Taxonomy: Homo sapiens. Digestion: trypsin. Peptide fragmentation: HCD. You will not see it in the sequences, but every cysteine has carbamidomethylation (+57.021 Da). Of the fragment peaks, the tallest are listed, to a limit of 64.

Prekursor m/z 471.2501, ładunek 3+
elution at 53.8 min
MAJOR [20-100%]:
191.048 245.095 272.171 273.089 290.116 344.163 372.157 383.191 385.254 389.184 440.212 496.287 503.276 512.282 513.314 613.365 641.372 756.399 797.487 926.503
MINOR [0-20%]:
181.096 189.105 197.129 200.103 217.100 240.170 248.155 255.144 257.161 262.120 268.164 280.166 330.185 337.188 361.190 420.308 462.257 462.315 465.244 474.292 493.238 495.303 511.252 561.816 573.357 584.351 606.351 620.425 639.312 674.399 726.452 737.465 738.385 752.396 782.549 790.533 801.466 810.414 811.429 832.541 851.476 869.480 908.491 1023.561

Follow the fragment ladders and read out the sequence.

For precursor m/z 471.2501 and charge 3+: neutral mass 1410.728 Da.

y ions: C-terminus first, starting mass water plus a proton (19.018):
y2 272.171: +253.153 = maybe P + R; order not shown
y3 385.254: +113.083 = L/I
y4 513.314: +128.060 = Q
y5 584.351: +71.037 = A
y6 641.372: +57.021 = G
y7 756.399: +115.027 = D
y8 869.480: +113.081 = L/I
y9 926.503: +57.023 = G
y10 1023.561: +97.058 = P
What is left from the last y ion to MH+: 388.17 = a gap (residues unknown)

The b ions, taken from the N-terminus, build up from a proton (1.007):
b1 191.048: +190.041 = M(+15.99) with the terminal +43.01
b2 290.116: +99.068 = V
b3 389.184: +99.068 = V

That gives [Carbamyl]-M[Oxidation]VVPGLDGAQL[253.153]; these steps do not settle the rest. Any L could be I.

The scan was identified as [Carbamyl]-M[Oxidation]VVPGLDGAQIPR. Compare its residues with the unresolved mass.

253.153 Da is PR, whose residues add up to 253.154.
Calculated mass 1410.729 Da; observed 1410.728 Da.

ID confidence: 99%
Explained peaks: 191.048 -> b1, 197.129 -> int(VP), 200.103 -> int(AQ), 255.144 -> y2-17, 257.161 -> y4^2, 262.120 -> a2, 268.164 -> int(PGL), 272.171 -> y2, 290.116 -> b2, 361.190 -> a3, 383.191 -> int(PGLD), 385.254 -> y3, 389.184 -> b3, 440.212 -> int(PGLDG), 465.244 -> parent-18^3, 495.303 -> y4-18, 496.287 -> y4-17, 503.276 -> y10-18^2, 511.252 -> int(PGLDGA), 512.282 -> y10^2, 513.314 -> y4, 561.816 -> y11^2, 584.351 -> y5, 641.372 -> y6, 738.385 -> y7-18, 756.399 -> y7, 851.476 -> y8-18, 869.480 -> y8, 908.491 -> y9-18, 926.503 -> y9, 1023.561 -> y10